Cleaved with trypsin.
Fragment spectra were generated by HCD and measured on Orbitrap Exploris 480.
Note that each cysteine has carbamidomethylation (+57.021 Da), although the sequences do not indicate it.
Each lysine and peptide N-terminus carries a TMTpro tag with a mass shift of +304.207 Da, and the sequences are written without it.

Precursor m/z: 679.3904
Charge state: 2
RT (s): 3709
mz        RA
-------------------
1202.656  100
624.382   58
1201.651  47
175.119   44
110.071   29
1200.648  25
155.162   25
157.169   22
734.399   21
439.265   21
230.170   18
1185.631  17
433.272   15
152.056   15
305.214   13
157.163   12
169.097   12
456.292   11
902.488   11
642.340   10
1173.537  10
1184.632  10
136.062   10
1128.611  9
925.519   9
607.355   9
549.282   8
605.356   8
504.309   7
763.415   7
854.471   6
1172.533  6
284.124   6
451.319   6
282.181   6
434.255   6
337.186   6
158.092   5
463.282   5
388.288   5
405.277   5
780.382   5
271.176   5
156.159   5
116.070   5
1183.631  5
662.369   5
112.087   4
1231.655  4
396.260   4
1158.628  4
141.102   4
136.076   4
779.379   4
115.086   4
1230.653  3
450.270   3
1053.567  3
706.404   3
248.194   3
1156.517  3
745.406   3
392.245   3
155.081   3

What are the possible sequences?
QATEPAPALR (99%)

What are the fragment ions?
175.119 y1, 456.292 y4, 624.382 y6, 854.471 y8, 433.272 b1, 504.309 b2, 605.356 b3, 734.399 b4, 902.488 b6, 158.092 y1-NH3, 271.176 y2-NH3, 439.265 y4-NH3, 607.355 y6-NH3, 405.277 a1, 706.404 a4, 282.181 int(PAL), 337.186 int(PAPA), 450.270 int(PAPAL), 112.087 R-NH3 immonium, 305.214 intact tag

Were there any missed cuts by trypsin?
Zero.